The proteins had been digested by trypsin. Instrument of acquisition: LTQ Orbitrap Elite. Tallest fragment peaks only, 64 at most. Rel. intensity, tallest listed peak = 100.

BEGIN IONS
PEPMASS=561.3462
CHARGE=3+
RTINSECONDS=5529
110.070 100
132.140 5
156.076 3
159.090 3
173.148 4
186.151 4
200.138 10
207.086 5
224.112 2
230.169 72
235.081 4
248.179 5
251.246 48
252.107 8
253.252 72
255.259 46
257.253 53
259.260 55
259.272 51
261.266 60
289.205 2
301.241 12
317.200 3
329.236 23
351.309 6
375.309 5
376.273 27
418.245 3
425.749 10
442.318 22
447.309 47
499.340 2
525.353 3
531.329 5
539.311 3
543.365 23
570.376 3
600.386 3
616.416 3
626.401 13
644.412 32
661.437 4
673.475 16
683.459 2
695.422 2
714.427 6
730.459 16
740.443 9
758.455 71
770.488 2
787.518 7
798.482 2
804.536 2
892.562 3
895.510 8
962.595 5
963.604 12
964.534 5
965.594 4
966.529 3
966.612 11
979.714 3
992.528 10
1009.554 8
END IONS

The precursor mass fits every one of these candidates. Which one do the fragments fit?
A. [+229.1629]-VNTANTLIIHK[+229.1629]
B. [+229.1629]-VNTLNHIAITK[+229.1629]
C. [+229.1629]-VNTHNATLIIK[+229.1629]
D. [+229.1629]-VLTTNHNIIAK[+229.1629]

[+229.1629]-VLTTNHNIIAK[+229.1629], candidate D.

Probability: 99%
Fragment annotation: immonium H at 110.070, NH-CO internal at 224.112, cleaved tag at 230.169, NH internal at 252.107, a1 at 301.241, b1 at 329.236, y1 at 376.273, b2 at 442.318, y2 at 447.309, b3-H2O at 525.353, b3 at 543.365, a4 at 616.416, b4-H2O at 626.401, b4 at 644.412, y4 at 673.475, a5 at 730.459, b5-H2O at 740.443, b5 at 758.455, y5-NH3 at 770.488, y5 at 787.518, b6 at 895.510, b7-NH3 at 992.528, b7 at 1009.554